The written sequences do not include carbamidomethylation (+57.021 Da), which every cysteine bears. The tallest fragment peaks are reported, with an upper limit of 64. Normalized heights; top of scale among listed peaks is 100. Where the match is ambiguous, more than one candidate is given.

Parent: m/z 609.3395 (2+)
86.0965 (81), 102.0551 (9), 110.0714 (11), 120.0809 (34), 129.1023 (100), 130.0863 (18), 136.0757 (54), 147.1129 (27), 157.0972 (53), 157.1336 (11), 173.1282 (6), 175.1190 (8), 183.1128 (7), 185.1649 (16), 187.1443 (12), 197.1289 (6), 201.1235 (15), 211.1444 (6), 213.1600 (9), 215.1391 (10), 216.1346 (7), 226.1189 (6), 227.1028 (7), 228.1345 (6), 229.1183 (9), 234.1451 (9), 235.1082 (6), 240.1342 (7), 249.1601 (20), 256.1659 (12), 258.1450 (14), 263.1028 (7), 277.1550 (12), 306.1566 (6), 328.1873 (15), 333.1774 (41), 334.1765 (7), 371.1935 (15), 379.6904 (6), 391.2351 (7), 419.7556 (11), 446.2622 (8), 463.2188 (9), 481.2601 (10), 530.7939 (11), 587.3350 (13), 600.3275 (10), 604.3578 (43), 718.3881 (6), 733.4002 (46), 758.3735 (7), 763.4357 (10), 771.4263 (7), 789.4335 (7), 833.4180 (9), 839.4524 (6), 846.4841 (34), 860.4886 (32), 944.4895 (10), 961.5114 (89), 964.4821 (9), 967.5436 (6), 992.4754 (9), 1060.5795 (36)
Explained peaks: none made
Call: no peptide assigned
Precursor neutral mass: 1216.664 Da

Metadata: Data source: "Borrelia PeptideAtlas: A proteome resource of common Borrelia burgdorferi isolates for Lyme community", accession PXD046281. The sample is from Borreliella burgdorferi. Experimental condition: run type: fraction series; strain: B31-5A4; extract: total proteome, high pH reversed-phase fractionation; fraction: fraction 2.